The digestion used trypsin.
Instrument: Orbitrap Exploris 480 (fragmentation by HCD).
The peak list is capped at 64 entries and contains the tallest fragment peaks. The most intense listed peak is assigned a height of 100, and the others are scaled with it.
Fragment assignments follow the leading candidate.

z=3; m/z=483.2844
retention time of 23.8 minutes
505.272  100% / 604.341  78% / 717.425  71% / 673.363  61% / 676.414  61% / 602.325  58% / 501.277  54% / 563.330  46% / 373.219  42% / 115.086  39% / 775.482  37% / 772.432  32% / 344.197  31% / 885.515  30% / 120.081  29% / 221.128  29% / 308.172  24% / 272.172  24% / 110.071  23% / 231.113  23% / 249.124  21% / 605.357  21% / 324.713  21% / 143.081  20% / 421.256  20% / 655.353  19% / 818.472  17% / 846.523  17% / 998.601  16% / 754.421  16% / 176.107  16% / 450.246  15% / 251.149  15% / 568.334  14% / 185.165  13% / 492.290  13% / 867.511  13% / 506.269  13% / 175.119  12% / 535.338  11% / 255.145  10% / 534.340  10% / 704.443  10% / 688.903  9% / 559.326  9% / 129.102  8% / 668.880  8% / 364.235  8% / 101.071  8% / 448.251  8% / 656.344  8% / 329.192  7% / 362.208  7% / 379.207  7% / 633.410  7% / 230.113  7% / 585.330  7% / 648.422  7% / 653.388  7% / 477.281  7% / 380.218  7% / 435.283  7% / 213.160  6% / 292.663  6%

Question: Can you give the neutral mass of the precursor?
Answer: Subtract 1.00728 from the m/z and multiply the result by 3: 1446.831 Da.

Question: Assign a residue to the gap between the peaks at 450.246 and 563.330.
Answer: The gap equals 113.084 and corresponds to leucine or isoleucine (L/I), which has a residue mass of 113.084.

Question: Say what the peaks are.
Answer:
ion	m/z
y1	175.119
y2	272.172
y3	373.219
y4	501.277
y5	602.325
y6	673.363
y7	772.432
y8	885.515
y9	998.601
y10++	568.334
y12++	653.388
y13++	688.903
b2	143.081
b5	450.246
b6	563.330
b7	676.414
b8	775.482
b9	846.523
y2-NH3	255.145
y5-H2O++	292.663
y6-H2O	655.353
y7-H2O	754.421
y8-H2O	867.511
y10-H2O++	559.326
a2	115.086
a6	535.338
a7	648.422
parent-H2O+++	477.281
internal IV-CO	185.165
internal IV	213.160
internal TQ	230.113
internal IH	251.149
internal GIH	308.172
internal IHL	364.235
internal AGIH	379.207
internal GIHL	421.256
immonium Q	101.071
immonium H	110.071

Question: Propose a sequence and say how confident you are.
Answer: AAGIHLIVATQTPR
Confidence in the match: very strong
Probably co-isolated: FTLVGATTR (2+), giving b2 249.124, b3 362.208, y4 448.251, y5 505.272, y6 604.341, y7 717.425, y8 818.472